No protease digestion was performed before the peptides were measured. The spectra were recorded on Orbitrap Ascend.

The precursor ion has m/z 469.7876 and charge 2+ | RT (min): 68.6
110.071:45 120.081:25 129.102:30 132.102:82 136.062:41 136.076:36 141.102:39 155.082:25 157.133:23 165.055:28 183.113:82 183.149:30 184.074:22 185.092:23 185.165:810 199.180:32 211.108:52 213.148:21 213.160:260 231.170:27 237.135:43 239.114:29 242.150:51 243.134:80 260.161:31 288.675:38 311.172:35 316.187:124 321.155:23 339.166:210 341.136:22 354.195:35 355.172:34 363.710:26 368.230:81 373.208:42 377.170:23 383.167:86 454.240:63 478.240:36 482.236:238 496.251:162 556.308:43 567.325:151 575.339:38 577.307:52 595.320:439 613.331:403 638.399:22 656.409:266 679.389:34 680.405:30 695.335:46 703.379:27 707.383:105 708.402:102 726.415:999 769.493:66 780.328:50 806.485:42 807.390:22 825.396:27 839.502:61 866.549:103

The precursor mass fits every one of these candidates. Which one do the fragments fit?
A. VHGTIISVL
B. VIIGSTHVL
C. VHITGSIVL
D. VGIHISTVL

(B)

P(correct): 0.99
Peak identities:
110.071,imm. H
132.102,y1
185.165,a2
213.160,b2
231.170,y2
237.135,internal HV
239.114,internal TH
363.710,y7^2
368.230,y3
383.167,internal GSTH
556.308,y5
595.320,y6-18
613.331,y6
680.405,a7
708.402,b7
726.415,y7
839.502,y8